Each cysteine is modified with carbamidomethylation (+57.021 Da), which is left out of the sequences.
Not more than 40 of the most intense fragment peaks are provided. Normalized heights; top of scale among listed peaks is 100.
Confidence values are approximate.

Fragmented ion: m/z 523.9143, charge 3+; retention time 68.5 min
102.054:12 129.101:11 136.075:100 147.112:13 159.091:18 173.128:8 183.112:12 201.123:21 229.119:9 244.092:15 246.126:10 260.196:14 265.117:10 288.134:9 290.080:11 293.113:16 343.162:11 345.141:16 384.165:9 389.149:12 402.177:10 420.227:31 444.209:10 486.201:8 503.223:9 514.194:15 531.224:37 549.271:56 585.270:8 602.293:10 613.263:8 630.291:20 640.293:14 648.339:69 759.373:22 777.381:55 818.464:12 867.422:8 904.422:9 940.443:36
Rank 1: WTNEVYEVECIK, probability 0.99
Chemical formula: C70H104N16O23S | Theoretical neutral mass: 1568.7181 Da | Matched intensity: 89% | Bond coverage: 10 of 11 | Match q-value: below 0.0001 | Protein's organism: Toxoplasma gondii | Order not fixed by the main ion series: W1-T2
Identified fragments: 102.054 is immonium E, 129.101 is y1-H2O, 136.075 is immonium Y, 147.112 is y1, 159.091 is immonium W, 201.123 is internal EV-CO, 229.119 is internal EV, 244.092 is internal NE, 260.196 is y2, 265.117 is internal YE-CO, 288.134 is b2, 290.080 is internal EC, 293.113 is internal YE, 343.162 is internal NEV, 345.141 is internal TNE, 384.165 is b3-H2O, 389.149 is internal VEC, 402.177 is b3, 420.227 is y3, 444.209 is internal TNEV, 503.223 is a4, 514.194 is b4-NH3, 531.224 is b4, 549.271 is y4, 602.293 is a5, 613.263 is b5-NH3, 630.291 is b5, 648.339 is y5, 759.373 is y6-H2O, 777.381 is y6, 940.443 is y7

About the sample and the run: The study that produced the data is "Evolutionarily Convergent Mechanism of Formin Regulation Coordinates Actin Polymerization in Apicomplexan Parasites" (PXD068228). organism=Toxoplasma gondii ME49. Sample conditions: strain: ME49; extract: in-gel tryptic digest. Protein cleavage by trypsin. Note that the instrument was Orbitrap Eclipse.